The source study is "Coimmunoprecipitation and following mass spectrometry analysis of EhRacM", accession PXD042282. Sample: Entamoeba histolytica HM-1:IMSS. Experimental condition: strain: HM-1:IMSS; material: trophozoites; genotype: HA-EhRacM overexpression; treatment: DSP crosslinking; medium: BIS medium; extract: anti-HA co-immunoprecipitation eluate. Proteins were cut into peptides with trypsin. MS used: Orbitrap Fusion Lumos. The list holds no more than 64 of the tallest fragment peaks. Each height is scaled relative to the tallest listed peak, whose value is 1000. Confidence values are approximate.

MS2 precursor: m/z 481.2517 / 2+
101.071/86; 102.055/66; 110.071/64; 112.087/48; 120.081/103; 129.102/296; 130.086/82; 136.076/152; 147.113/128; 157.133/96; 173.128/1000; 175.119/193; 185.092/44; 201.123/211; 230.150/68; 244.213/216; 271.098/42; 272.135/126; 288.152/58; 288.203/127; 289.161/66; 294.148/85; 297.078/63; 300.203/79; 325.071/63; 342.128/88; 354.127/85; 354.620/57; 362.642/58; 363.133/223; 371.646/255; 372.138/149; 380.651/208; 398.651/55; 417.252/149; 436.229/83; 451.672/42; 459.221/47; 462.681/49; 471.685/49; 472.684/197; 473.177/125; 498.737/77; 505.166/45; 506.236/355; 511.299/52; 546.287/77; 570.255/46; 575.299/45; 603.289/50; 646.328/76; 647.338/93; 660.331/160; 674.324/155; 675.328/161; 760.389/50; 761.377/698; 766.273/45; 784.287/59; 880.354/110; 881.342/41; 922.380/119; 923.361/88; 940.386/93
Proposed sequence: SITNEEIR, probability 0.99
Mods: none
Theoretical neutral mass: 960.4876 Da
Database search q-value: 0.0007
Source protein: 1-phosphatidylinositol 4-kinase (EHI_148700, C4LT40)
Position in protein: 402-409
Measured neutral mass: 960.489 Da
Ion assignments: 175.119 y1 | 288.203 y2 | 546.287 y4 | 660.331 y5 | 761.377 y6 | 201.123 b2 | 173.128 a2 | 102.055 Imm-E | 112.087 Imm-R-NH3